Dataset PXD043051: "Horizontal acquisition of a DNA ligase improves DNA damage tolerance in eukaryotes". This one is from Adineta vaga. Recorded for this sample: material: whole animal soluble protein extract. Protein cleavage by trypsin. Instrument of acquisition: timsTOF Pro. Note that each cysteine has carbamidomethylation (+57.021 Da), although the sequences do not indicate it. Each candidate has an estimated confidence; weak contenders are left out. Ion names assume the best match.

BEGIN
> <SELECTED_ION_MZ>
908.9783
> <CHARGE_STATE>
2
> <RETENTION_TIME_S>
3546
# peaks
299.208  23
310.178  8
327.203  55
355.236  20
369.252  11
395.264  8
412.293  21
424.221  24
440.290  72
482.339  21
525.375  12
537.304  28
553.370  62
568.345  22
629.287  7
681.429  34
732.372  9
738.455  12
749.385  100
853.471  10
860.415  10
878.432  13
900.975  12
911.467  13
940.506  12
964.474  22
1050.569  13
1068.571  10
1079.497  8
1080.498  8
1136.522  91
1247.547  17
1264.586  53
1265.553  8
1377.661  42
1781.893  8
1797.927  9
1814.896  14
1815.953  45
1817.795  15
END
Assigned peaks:
* 310.178 = y2
* 424.221 = y3
* 537.304 = y4
* 749.385 = y6
* 964.474 = y8
* 1079.497 = y9
* 1136.522 = y10
* 1264.586 = y11
* 1377.661 = y12
* 327.203 = b4
* 440.290 = b5
* 553.370 = b6
* 681.429 = b7
* 738.455 = b8
* 853.471 = b9
* 940.506 = b10
* 1068.571 = b11
* 860.415 = y7-17
* 1247.547 = y11-17
* 1050.569 = b11-18
* 299.208 = a4
* 412.293 = a5
* 525.375 = a6
* 355.236 = LLQ internal
* 369.252 = AALL internal
* 1080.498 = y9 M+1
Suggested sequence: AAALLLQGDSQPDLNYK - 99%
Modified residues: none
Molecular formula: C80H129N21O27
Theoretical neutral mass: 1815.9367 Da
Share of listed intensity explained: 79%
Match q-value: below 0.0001